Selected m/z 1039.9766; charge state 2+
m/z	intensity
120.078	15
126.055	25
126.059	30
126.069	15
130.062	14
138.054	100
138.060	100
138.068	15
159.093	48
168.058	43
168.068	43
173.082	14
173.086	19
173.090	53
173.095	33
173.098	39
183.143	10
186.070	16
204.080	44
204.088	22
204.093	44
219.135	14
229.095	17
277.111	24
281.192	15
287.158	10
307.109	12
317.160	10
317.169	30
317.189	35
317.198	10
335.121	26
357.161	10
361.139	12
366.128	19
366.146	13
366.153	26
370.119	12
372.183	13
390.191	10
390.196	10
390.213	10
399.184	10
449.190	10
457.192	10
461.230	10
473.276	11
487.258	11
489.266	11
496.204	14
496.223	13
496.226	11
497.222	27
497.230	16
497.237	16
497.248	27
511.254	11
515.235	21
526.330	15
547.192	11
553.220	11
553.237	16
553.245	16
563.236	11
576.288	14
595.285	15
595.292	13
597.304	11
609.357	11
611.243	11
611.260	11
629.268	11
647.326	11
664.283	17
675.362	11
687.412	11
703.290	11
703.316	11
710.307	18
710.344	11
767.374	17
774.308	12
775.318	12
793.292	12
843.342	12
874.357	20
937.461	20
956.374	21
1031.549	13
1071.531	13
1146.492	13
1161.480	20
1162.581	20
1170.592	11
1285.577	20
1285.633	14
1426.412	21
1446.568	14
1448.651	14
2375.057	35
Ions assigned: immonium F 120.078, immonium W 159.093, y2 173.090, b2 277.111, b3-H2O 372.183, b3 390.196, b4 576.288, b5 675.362, b9 1071.531, b10 1170.592, b11 1285.577, b12 1448.651
Proposed peptide: EFIWVDGSHVDYSNWAPG (fairly high)
Mods: none
Chemical formula: C97H127N23O29
Monoisotopic mass: 2077.9170 Da
Mass error: +10.4 ppm
Bond coverage: 9 of 17
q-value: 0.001
Protein: Low affinity immunoglobulin epsilon Fc receptor (FCER2, P06734)
Taxon: Homo sapiens
Residues the ladder does not order: E1-F2, D6-H9, S13-A16, P17-G18

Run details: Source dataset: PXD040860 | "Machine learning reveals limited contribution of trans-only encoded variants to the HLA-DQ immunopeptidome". The sample originates from Homo sapiens. Sample conditions: run type: fraction series; strain: IHW09043; material: HLA-homozygous B lymphoblastoid cells; medium: RPMI with 15% fetal bovine serum and sodium pyruvate; extract: HLA-DQ-bound peptides (SPVL3 antibody affinity eluate); fraction: RP-HPLC fraction 24. The analysis was done without digesting the sample with a protease. Measured on TripleTOF 5600.